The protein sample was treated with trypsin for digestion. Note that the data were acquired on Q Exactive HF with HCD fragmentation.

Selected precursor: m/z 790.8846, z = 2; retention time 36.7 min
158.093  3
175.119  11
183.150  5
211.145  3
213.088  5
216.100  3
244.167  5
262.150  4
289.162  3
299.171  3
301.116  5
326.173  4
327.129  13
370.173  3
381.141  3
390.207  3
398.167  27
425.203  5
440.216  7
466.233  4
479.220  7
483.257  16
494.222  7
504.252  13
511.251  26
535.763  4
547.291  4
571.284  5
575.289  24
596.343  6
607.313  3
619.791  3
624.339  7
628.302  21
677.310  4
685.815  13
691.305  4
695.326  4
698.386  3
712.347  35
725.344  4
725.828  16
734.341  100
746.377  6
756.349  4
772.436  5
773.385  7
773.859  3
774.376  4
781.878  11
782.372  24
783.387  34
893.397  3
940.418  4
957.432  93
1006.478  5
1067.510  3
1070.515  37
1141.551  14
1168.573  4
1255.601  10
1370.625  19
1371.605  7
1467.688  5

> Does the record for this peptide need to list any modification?
Yes, it is modified: propionamide on C7.

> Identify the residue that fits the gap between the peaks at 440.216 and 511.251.
Taking the difference yields 71.035, in agreement with alanine (A), residue mass 71.037.

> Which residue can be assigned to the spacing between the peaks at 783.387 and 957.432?
Gap: 174.045 | Match: cysteine (C) with propionamide | Residue mass: 174.046

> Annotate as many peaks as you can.
y1 (175.119) | y2 (262.150) | y3 (390.207) | y4 (504.252) | y5 (575.289) | y6 (712.347) | y7 (783.387) | y8 (957.432) | y8++ (479.220) | y9 (1070.515) | y9++ (535.763) | y10 (1141.551) | y10++ (571.284) | y11 (1255.601) | y11++ (628.302) | y12 (1370.625) | y12++ (685.815) | y13 (1467.688) | y13++ (734.341) | b2 (211.145) | b3 (326.173) | b4 (440.216) | b5 (511.251) | b6 (624.339) | b9 (1006.478) | y1-NH3 (158.093) | y6-NH3 (695.326) | y8-NH3 (940.418) | y11-NH3++ (619.791) | y12-NH3++ (677.310) | y13-H2O++ (725.344) | y13-NH3++ (725.828) | b5-NH3 (494.222) | b6-NH3 (607.313) | a2 (183.150) | a5 (483.257) | a6 (596.343) | prec-H2O++ (781.878) | prec-NH3++ (782.372) | int. PD (213.088) | int. QS (216.100) | int. NAI (299.171) | int. DNA (301.116) | int. PDN (327.129) | int. PDNA (398.167)

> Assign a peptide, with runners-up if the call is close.
IPDNAIC[+71.0371]AHANQSR (very likely, 90%)

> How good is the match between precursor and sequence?
Calculation gives m/z 790.8835, hence an error of +1.3 ppm.

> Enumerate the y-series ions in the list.
y1, y2, y3, y4, y5, y6, y7, y8, y9, y10, y11, y12 and y13.

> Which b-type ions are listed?
b2, b3, b4, b5, b6 and b9.